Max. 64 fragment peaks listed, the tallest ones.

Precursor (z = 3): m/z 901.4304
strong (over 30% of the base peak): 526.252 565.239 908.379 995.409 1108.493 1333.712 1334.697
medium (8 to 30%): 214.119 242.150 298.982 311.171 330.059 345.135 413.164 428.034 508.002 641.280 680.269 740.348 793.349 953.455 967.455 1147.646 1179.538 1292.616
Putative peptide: VNPAEDIDVINTELALSDLDTC[+57.0215]ER
Confidence: 0.90
Modifications: carbamidomethylation on C22
Elemental formula: C112H184N30O45S
Calculated mass: 2701.2753 Da
Precursor error: -2.2 ppm
Matched intensity: 64%
Bonds covered: 11 of 23
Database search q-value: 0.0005
Order not shown by the fragments: V1-N2, A4-V9, I10-E13, T21-R24
Fragment annotation: 214.119 is b2 | 311.171 is b3 | 413.164 is PAED internal | 526.252 is PAEDI internal | 565.239 is y4 | 641.280 is PAEDID internal | 680.269 is y5 | 793.349 is y6 | 908.379 is y7 | 953.455 is b9 | 995.409 is y8 | 1108.493 is y9 | 1179.538 is y10 | 1292.616 is y11

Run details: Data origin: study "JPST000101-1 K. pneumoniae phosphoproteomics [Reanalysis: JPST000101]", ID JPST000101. The material is from Klebsiella pneumoniae. Sample conditions: extract: phosphopeptide enrichment. Proteolysis was carried out with trypsin. The instrument in this experiment was TripleTOF 5600.